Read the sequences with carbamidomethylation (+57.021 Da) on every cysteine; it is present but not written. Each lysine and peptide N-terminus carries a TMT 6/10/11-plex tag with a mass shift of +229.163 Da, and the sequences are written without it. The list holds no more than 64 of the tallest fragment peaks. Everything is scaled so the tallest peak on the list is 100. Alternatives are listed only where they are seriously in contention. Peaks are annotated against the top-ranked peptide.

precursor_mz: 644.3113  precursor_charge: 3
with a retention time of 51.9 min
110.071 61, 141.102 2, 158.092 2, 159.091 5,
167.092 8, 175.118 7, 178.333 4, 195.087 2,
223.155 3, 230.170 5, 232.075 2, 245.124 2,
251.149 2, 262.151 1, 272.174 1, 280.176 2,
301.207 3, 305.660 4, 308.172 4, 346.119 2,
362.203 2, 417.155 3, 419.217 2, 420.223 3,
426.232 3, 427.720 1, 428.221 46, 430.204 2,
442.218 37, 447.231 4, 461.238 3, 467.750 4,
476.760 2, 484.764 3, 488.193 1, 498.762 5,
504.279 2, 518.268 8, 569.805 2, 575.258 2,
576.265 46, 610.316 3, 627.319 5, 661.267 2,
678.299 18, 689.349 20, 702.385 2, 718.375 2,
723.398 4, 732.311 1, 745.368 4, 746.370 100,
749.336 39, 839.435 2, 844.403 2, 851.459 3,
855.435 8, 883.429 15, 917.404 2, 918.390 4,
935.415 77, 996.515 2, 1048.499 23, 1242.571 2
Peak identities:
110.07  imm. H
158.09  y1-NH3
159.09  imm. W
167.09  int. GH-CO
175.12  y1
195.09  int. GH
223.16  int. HI-CO
230.17  intact tag
232.08  int. AC
245.12  y2-NH3
251.15  int. HI
262.15  y2
301.21  b1
308.17  int. LGH
346.12  int. CAN
417.16  int. ACAN
430.20  y4-NH3
442.22  b6^2
447.23  y4
461.24  b2
498.76  b7^2
518.27  y5
576.27  b3
627.32  b9^2
661.27  y6-NH3
678.30  y6
689.35  b4
718.38  a5
732.31  y7-NH3
746.37  b5
749.34  y7
855.44  a6
883.43  b6
917.40  y8-H2O
918.39  y8-NH3
935.42  y8
996.52  b7
1048.50  y9
1242.57  y11
Rank 1: ACDLGHIWACANASR (99%)
Modified residues: only the fixed ones
Elemental formula: C78[13C]4H128N25[15N]O24S2
Theoretical neutral mass: 1929.9141 Da
Organism: Homo sapiens

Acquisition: Species of origin: Homo sapiens. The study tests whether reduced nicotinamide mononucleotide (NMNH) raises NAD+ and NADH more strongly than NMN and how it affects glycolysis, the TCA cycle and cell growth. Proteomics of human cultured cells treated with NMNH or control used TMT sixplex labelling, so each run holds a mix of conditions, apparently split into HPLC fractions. Experimental condition: material: cultured cells. Protease used: trypsin. Fragment spectra were generated by HCD and measured on Orbitrap Fusion Lumos.